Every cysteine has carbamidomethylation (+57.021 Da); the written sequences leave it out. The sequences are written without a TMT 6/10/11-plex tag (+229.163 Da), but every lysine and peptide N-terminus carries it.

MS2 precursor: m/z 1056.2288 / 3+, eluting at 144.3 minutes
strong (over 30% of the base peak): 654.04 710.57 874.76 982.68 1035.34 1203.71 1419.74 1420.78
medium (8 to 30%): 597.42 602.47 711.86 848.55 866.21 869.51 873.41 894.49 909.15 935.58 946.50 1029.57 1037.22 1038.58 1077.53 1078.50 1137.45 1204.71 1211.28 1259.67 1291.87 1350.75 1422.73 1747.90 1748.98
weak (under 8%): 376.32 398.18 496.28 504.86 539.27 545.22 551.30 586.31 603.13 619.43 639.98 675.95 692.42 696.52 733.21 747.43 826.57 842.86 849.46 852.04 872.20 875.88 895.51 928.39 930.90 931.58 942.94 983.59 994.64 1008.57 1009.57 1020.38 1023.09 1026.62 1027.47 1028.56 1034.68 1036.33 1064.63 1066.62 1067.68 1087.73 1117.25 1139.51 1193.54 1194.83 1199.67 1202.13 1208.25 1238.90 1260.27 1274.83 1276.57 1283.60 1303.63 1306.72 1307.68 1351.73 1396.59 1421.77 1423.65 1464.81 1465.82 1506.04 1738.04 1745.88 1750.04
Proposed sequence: HEPVGVCGQIIPWNFPLVM(ox)QGWK (near certain, 99%)
PTMs: oxidation on M19 | Formula: C142[13C]8H226N34[15N]2O35S2 | Calculated monoisotopic mass: 3165.6662 Da | Bond coverage: 15 of 22 | Protein's organism: Homo sapiens | Neutral mass: 3165.665 Da | Residues whose order the peaks leave open: H1-E2, P3-V4, G5-V6, G8-Q9, P12-W13, P16-L17, G21-W22
Annotation: y1 at 376.32, b2 at 496.28, b9++ at 597.42, y8++ or y3-NH3 at 602.47, y3 at 619.43, b10++ at 654.04, b4 at 692.42, b11++ at 710.57, y4 at 747.43, b6 at 848.55, b6 M+1 at 849.46, b13++ at 852.04, y12++ at 874.76, y5 at 894.49, y5 M+1 at 895.51, b14++ at 909.15, b15++ at 982.68, b7 at 1008.57, b17++ at 1087.73, b18++ at 1137.45, b9 at 1193.54, y8 at 1203.71, y8 M+1 at 1204.71, b20++ at 1274.83, b10 at 1306.72, b10 M+1 at 1307.68, y9 at 1350.75, y9 M+1 at 1351.73, b11 at 1419.74, b11 M+1 at 1420.78, y10 at 1464.81, y10 M+1 at 1465.82, y12 at 1747.90, y12 M+1 at 1748.98

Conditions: Origin (species): Homo sapiens. Proteins were subjected to digestion with trypsin. Mass spectrometer Orbitrap Fusion Lumos, fragmentation CID. Fragment masses are of low resolution, good to about 0.5 m/z.